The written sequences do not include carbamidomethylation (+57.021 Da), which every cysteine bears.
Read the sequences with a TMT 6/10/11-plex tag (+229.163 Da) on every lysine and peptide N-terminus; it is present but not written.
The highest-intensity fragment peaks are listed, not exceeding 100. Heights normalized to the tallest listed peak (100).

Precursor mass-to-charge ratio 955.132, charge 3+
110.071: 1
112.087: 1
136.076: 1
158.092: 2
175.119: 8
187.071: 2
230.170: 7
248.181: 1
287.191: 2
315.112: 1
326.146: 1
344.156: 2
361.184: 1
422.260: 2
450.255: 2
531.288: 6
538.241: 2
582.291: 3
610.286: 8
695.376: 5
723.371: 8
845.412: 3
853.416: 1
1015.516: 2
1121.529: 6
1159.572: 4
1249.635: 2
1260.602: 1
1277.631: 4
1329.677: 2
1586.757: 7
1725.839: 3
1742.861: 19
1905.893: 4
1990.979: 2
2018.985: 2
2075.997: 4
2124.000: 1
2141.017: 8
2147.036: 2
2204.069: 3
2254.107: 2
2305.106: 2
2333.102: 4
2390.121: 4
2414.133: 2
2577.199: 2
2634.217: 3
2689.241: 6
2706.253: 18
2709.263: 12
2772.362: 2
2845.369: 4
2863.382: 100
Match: GYCLPWDRPCGLGSGLGAGEGLGER
Reliability: high, 99%
Modified residues: only the fixed ones
Formula: C120[13C]4H192N35[15N]O38S2
Monoisotopic mass: 2862.3744 Da
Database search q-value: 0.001
Taxon: Homo sapiens
Observed mass: 2862.374 Da
Ion assignments: Imm-R-NH3 at 112.087 | Imm-Y at 136.076 | y1-NH3 at 158.092 | y1 at 175.119 | int GE at 187.071 | tag ion at 230.170 | b1 at 287.191 | int PCG at 315.112 | y3-NH3 at 344.156 | y3 at 361.184 | a2 at 422.260 | b2 at 450.255 | y5 at 531.288 | a3 at 582.291 | b3 at 610.286 | a4 at 695.376 | b4 at 723.371 | y9 at 845.412 | y11 at 1015.516 | b7 at 1121.529 | y13 at 1159.572 | a8 at 1249.635 | b8-NH3 at 1260.602 | b8 at 1277.631 | y15 at 1329.677 | y17 at 1586.757 | y18-NH3 at 1725.839 | y18 at 1742.861 | b15 at 1905.893 | a16 at 1990.979 | b16 at 2018.985 | b17 at 2075.997 | y21-NH3 at 2124.000 | y21 at 2141.017 | b18 at 2147.036 | b19 at 2204.069 | y22 at 2254.107 | a20 at 2305.106 | b20 at 2333.102 | b21 at 2390.121 | y23 at 2414.133 | y24 at 2577.199 | parent at 2863.382

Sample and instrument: Species sampled: Homo sapiens. Experimental condition: material: esophageal biopsy; multiplexed: Barrett's esophagus, paired adjacent normal and non-Barrett's control biopsies. The protein sample was treated with trypsin for digestion. Data were collected on Q Exactive HF-X. Fragment peaks have been charge-reduced to 1+ wherever their charge could be determined.